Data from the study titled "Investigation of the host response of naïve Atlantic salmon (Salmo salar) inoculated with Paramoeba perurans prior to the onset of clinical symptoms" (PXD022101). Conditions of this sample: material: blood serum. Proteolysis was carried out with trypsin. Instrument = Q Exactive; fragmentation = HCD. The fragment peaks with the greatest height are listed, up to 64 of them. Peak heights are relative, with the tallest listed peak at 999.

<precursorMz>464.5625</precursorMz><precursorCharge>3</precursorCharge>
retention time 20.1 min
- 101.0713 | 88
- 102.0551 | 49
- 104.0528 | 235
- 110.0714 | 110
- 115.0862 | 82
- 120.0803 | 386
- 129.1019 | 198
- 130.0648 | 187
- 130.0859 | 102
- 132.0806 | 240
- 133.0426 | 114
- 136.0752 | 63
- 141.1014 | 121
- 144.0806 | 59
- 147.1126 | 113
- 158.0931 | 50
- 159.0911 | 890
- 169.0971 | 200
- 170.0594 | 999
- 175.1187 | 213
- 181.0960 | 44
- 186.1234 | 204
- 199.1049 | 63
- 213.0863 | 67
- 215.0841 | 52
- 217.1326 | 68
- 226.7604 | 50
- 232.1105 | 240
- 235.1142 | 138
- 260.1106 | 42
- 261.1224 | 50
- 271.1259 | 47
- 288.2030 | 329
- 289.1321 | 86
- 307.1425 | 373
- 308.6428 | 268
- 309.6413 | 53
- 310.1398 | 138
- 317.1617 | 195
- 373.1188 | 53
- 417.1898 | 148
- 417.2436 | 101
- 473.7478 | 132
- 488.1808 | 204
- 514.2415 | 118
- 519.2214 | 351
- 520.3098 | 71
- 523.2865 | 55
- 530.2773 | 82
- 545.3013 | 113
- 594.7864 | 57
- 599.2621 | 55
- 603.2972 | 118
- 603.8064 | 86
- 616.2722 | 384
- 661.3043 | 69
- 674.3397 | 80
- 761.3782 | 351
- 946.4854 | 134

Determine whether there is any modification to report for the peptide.
Reportable modification: yes; carbamidomethylation on C2 and carbamidomethylation on K4.

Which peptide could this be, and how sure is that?
WC(+57.02)VK(+57.02)SEQELR
Posterior probability: 90%
Could also be: none in contention

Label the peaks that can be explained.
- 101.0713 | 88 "Q immonium"
- 102.0551 | 49 "E immonium"
- 104.0528 | 235 "unassigned"
- 110.0714 | 110 "unassigned"
- 115.0862 | 82 "unassigned"
- 120.0803 | 386 "unassigned"
- 129.1019 | 198 "unassigned"
- 130.0648 | 187 "unassigned"
- 130.0859 | 102 "unassigned"
- 132.0806 | 240 "unassigned"
- 133.0426 | 114 "C(cam) immonium"
- 136.0752 | 63 "unassigned"
- 141.1014 | 121 "unassigned"
- 144.0806 | 59 "unassigned"
- 147.1126 | 113 "unassigned"
- 158.0931 | 50 "y1-NH3"
- 159.0911 | 890 "W immonium"
- 169.0971 | 200 "unassigned"
- 170.0594 | 999 "unassigned"
- 175.1187 | 213 "y1"
- 181.0960 | 44 "unassigned"
- 186.1234 | 204 "unassigned"
- 199.1049 | 63 "unassigned"
- 213.0863 | 67 "unassigned"
- 215.0841 | 52 "unassigned"
- 217.1326 | 68 "unassigned"
- 226.7604 | 50 "unassigned"
- 232.1105 | 240 "unassigned"
- 235.1142 | 138 "unassigned"
- 260.1106 | 42 "unassigned"
- 261.1224 | 50 "unassigned"
- 271.1259 | 47 "unassigned"
- 288.2030 | 329 "y2"
- 289.1321 | 86 "unassigned"
- 307.1425 | 373 "b4-H2O++"
- 308.6428 | 268 "unassigned"
- 309.6413 | 53 "unassigned"
- 310.1398 | 138 "unassigned"
- 317.1617 | 195 "unassigned"
- 373.1188 | 53 "unassigned"
- 417.1898 | 148 "unassigned"
- 417.2436 | 101 "y3"
- 473.7478 | 132 "y7++"
- 488.1808 | 204 "unassigned"
- 514.2415 | 118 "unassigned"
- 519.2214 | 351 "unassigned"
- 520.3098 | 71 "unassigned"
- 523.2865 | 55 "y8++"
- 530.2773 | 82 "unassigned"
- 545.3013 | 113 "y4"
- 594.7864 | 57 "y9-NH3++"
- 599.2621 | 55 "unassigned"
- 603.2972 | 118 "y9++"
- 603.8064 | 86 "unassigned"
- 616.2722 | 384 "unassigned"
- 661.3043 | 69 "unassigned"
- 674.3397 | 80 "y5"
- 761.3782 | 351 "y6"
- 946.4854 | 134 "y7"

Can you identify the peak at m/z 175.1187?
Peak at m/z 175.1187, assigned y1: the last residue (R), charge 1+.

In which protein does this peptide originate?
Serotransferrin-1 (tf1, P80426), residues 27 to 36; the same sequence is also encoded elsewhere (other genes: 6).

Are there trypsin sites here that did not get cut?
No site was missed.

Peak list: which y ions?
y1, y2, y3, y4, y5, y6, y7, y8 and y9.